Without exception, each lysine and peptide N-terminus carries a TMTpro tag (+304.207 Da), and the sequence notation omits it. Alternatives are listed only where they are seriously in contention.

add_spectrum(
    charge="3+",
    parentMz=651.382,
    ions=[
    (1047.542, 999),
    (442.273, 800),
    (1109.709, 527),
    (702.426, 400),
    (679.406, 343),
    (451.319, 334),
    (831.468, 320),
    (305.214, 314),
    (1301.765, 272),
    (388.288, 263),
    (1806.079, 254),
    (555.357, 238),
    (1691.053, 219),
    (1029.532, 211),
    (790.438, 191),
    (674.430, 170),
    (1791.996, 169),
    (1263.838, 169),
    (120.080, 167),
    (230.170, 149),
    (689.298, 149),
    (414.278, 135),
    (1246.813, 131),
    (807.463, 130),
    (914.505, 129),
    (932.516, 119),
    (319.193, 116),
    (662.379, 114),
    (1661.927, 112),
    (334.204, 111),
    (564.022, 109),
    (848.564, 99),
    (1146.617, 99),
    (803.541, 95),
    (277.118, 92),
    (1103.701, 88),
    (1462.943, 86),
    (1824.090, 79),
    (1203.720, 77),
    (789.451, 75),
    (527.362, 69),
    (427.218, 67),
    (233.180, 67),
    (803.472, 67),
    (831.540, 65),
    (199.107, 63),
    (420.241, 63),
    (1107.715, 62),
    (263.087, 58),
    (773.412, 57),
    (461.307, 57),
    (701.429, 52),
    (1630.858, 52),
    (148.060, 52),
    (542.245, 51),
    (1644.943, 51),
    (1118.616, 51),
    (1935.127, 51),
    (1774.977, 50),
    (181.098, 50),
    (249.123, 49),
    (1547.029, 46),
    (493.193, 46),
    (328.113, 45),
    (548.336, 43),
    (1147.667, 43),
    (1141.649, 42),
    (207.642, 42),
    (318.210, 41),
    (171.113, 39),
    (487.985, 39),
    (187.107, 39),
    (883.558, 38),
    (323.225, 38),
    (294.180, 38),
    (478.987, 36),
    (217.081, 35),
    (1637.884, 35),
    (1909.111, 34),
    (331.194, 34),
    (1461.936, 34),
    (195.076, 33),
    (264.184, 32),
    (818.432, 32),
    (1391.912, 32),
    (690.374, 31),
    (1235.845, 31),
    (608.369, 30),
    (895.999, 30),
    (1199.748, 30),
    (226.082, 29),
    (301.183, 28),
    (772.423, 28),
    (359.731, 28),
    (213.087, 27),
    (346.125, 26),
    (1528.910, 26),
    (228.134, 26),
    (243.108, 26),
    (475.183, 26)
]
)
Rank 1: RGVTIKPTIDDE
Assignment confidence: strong, 90%
Competing matches: HLFETDVQINK (very weak, 5%)
Calculated mass: 1951.1235 Da | Precursor neutral mass: 1951.124 Da | Stretches of unproven order: R1-T4, P7-T8, I9-D10
Annotation (first sequence):
148.060 y1
263.087 y2
689.298 y6
359.731 b4++
831.540 b5
1263.838 b6
1461.936 b8
701.429 b4-NH3
1246.813 b6-NH3
803.541 a5
1235.845 a6
305.214 whole tag

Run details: The sample under study is from Mus musculus. Experimental condition: strain: C57BL/6J; genotype: wild type; mixed in run: ages 6, 15, 24 and 30 months. The protease here was trypsin. Acquisition instrument: Orbitrap Fusion Lumos.